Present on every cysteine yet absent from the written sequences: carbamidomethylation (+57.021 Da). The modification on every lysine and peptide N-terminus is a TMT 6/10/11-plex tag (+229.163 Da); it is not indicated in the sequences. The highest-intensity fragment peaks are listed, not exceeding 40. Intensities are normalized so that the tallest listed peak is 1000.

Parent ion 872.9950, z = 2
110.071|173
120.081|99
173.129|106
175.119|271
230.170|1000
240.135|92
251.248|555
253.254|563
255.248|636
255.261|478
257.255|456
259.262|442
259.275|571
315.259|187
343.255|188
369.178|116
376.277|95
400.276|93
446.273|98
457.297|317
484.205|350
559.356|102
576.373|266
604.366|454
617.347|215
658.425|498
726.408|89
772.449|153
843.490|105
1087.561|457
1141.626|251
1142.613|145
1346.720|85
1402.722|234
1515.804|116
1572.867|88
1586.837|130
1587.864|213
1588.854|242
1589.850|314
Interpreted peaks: {"Imm-F": 120.081, "y1+": 175.119, "intact tag": 230.170, "internal PAA": 240.135, "a1+": 315.259, "b1+": 343.255, "internal PAAE": 369.178, "b2+": 400.276, "y4+": 446.273, "b3+": 457.297, "internal PAAED": 484.205, "y5+": 559.356, "a4+": 576.373, "b4+": 604.366, "y6+": 658.425, "b6+": 772.449, "b7+": 843.490, "b9+": 1087.561, "y11+": 1141.626, "y14+": 1402.722}
Match: LGGFPAAEDVIASIR
Confidence: 0.99
PTMs: only the fixed ones
Monoisotopic mass: 1743.9722 Da
Explained intensity: 48%
Bonds covered: 10 of 14
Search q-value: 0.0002
Protein's organism: Mytilus galloprovincialis
Precursor neutral mass: 1743.975 Da
Stretches of unproven order: P5-A6, E8-D9, A12-I14

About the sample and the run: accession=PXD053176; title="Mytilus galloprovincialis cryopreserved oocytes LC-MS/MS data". Sample: Mytilus galloprovincialis. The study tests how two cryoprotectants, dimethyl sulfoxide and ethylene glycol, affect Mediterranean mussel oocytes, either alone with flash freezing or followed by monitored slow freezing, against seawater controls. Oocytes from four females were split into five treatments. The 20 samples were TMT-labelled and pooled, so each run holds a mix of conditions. Recorded for this sample: material: oocytes; multiplexed conditions: seawater control, DMSO 1.5 M, ethylene glycol 1.5 M, each cryoprotectant with flash freezing or monitored slow freezing; fraction: 6. The peptides come from proteins digested with trypsin. Recorded on LTQ Orbitrap Elite.